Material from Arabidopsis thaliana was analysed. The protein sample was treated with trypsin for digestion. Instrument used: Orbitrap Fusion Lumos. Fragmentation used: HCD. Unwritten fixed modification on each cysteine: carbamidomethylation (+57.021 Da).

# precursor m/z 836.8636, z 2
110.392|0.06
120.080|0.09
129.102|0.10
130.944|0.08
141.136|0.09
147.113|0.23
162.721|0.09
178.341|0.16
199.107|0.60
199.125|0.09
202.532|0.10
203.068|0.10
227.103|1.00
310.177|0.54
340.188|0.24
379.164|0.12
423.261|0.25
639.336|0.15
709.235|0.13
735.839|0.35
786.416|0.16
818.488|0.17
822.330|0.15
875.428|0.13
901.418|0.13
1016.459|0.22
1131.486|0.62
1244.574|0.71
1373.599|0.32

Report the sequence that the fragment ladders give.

For the precursor at m/z 836.8636 in charge state 2+, the neutral mass is 1671.713 Da.

Here is the y series, read from the C-terminus and starting from water plus a proton (19.018):
y1 147.113: +128.095 = K
y2 310.177: +163.064 = Y
y3 423.261: +113.084 = L/I
y5 639.336: +216.075 = a gap that could be D + T, or E + S
y6 786.416: +147.080 = F
y8 1016.459: +230.043 = maybe D + D
y9 1131.486: +115.027 = D
y10 1244.574: +113.088 = L/I
y11 1373.599: +129.025 = E
Beyond the last y ion, up to the whole peptide (MH+): 299.12 = a stretch of undetermined residues

Combined: [gap 299.12]ELD[gap 230.043]F[gap 216.075]LYK. These steps give only the mass of each gap. L stands for leucine or isoleucine, which have the same mass.

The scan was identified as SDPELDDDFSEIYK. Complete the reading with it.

- SDP: calculated 299.112, observed 299.12
- DD: calculated 230.054, observed 230.043
- SE: calculated 216.075, observed 216.075
Total: 1671.715 Da calculated, 1671.713 Da from the precursor.

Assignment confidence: very strong
Annotated peaks: 227.10 internal PE; 1244.57 y10; 1131.49 y9; 199.11 internal PE-CO; 310.18 y2; 735.84 y12++; 1373.60 y11; 423.26 y3; 340.19 internal PEL; 147.11 y1; 1016.46 y8; 786.42 y6; 639.34 y5; 129.10 y1-H2O; 203.07 b2; 120.08 immonium F